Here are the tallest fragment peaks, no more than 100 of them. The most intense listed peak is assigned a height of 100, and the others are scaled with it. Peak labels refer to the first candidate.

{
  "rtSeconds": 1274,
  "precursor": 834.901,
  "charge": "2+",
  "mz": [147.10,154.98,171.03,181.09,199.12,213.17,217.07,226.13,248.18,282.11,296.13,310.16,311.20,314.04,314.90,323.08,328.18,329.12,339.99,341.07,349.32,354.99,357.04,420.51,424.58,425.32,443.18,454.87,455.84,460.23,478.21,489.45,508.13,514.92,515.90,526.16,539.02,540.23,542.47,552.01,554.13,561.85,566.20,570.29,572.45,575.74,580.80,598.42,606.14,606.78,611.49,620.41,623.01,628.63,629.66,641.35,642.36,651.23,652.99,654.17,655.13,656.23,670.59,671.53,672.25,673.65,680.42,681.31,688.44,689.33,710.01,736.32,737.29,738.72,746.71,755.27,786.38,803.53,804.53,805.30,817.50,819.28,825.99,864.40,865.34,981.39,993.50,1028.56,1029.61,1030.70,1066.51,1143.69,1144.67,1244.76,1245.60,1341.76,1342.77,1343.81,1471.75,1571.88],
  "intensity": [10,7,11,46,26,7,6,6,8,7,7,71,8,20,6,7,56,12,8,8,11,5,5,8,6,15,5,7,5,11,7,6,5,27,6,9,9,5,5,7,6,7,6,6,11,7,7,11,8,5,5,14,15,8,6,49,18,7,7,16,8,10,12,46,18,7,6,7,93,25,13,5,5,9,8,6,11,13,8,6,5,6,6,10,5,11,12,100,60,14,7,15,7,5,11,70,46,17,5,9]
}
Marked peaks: 147.10: y1, 248.18: y2, 349.32: y3, 478.21: y4, 688.44: y6, 803.53: y7, 1028.56: y9, 514.92: y9^2, 1143.69: y10, 572.45: y10^2, 1244.76: y11, 623.01: y11^2, 1341.76: y12, 671.53: y12^2, 1571.88: y14, 199.12: b2, 328.18: b3, 425.32: b4, 641.35: b6, 981.39: b9, 460.23: y4-H2O, 181.09: b2-H2O, 310.16: b3-H2O, 786.38: y14^2 or y7-NH3, 825.99: prec-H2O^2, 642.36: b6 isotope, 689.33: y6 isotope, 804.53: y7 isotope, 1029.61: y9 isotope, 1144.67: y10 isotope, 1342.77: y12 isotope
Top candidate: PTEPTDPQDPIETTK
Assignment confidence: secure, 99%
Could also be: none found
Modifications: none | Chemical formula: C71H113N17O29 | Calculated mass: 1667.7890 Da | Matched intensity: 62% | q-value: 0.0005 | Termini: one end was not made by the enzyme

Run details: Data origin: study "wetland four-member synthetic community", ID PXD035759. Conditions of this sample: organism: Ruminiclostridium cellulolyticum + Desulfovibrio vulgaris + Methanospirillum hungatei + Methanosaeta concilii; strain: H10 + Hildenborough + JF-1 + GP6; material: cells (quad-culture cell pellet); medium: modified VM medium with 10 g/L cellulose. Digestion enzyme: trypsin. These are HCD spectra acquired on LTQ Orbitrap Elite. Fragment tolerance: 0.5 m/z.